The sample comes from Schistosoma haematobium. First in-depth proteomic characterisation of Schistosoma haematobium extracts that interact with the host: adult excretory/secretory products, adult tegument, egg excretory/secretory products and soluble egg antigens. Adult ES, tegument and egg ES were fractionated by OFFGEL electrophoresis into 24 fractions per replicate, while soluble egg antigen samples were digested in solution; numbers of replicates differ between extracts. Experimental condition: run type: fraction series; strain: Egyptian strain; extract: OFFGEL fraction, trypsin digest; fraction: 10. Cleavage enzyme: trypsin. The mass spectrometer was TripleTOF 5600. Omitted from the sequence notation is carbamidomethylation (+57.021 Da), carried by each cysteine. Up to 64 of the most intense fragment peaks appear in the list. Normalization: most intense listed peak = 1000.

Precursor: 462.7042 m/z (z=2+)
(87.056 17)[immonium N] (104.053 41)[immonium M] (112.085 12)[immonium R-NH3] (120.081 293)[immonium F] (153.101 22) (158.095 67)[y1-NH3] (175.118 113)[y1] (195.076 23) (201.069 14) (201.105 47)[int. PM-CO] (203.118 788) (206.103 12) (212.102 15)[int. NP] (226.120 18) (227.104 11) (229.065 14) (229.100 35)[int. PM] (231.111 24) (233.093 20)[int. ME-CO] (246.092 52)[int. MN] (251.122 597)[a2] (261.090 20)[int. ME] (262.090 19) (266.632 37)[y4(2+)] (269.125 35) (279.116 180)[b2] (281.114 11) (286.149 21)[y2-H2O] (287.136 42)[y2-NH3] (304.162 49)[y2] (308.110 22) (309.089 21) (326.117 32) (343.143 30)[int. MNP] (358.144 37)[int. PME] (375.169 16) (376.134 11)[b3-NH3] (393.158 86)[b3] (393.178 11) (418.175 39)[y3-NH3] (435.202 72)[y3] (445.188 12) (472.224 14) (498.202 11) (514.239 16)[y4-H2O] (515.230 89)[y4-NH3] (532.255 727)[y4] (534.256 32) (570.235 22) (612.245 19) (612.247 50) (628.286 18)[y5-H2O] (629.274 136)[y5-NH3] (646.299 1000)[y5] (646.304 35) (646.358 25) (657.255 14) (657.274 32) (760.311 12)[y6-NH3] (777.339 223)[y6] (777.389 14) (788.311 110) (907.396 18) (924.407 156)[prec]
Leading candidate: FMNPMER
ID confidence: firm, 99%
Mods: none; Chemical formula: C39H61N11O11S2; Monoisotopic mass: 923.3993 Da; Error: -5.9 ppm; Intensity explained: 74%; Cleavages seen: 6 of 6; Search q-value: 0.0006; Neutral mass: 923.394 Da